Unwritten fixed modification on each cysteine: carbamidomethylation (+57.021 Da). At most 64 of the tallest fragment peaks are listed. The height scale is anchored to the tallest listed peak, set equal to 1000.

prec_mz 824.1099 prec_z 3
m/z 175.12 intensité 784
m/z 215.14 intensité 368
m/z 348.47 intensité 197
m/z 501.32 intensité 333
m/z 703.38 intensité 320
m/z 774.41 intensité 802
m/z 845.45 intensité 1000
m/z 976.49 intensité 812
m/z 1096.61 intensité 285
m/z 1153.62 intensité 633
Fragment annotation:
ion	m/z
y1+	175.12
y4+	501.32
y6+	703.38
y7+	774.41
y8+	845.45
y9+	976.49
b11+	1096.61
Call: AGLLHAYLSGLGVEIMAASDNVLR
Reliability: 90%
Other candidates: nothing close
PTMs: none
Molecular formula: C109H180N30O33S
Calculated mass: 2469.3050 Da
Precursor mass error: +1.2 ppm
Backbone bonds with an ion: 7 of 23
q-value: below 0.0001
Observed mass: 2469.308 Da
Order not shown by the fragments: A1-L11, G12-I15, S19-D20, N21-L23

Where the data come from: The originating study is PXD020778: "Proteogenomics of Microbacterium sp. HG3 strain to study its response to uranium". Species sampled: Microbacterium sp. Sample conditions: strain: HG3. Protein cleavage by trypsin. Mass spectrometer used: Q Exactive HF.